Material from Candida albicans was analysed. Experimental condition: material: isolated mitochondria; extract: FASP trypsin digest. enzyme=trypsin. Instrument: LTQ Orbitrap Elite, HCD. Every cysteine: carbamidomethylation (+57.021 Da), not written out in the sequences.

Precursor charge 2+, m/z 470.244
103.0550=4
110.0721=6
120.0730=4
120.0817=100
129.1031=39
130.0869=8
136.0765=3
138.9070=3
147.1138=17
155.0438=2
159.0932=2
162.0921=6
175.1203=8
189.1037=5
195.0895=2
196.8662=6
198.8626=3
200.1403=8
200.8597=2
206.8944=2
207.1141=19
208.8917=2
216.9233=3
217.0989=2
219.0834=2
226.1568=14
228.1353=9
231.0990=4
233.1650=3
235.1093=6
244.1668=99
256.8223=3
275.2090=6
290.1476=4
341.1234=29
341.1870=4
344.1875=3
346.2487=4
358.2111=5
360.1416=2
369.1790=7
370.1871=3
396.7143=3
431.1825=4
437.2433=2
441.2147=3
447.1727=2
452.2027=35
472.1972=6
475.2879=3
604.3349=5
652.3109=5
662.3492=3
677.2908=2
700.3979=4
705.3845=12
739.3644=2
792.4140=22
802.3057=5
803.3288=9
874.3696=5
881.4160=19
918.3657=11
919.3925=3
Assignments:
147.1138  y1
275.2090  y2
346.2487  y3
475.2879  y4
604.3349  y5
705.3845  y6
792.4140  y7
396.7143  y7++
235.1093  b2
129.1031  y1-H2O
130.0869  y1-NH3
344.1875  y6-H2O++
217.0989  b2-H2O
207.1141  a2
360.1416  internal-TEE
431.1825  internal-TEEA
447.1727  internal-STEE
120.0817  imm F
Best candidate: FSTEEAKK [very strong]
Protein: Genetic interactor of prohibitin 7, mitochondrial (CAALFM_C703880CA, A0A1D8PRH4); Position in protein: 61-68; Measured neutral mass: 938.473 Da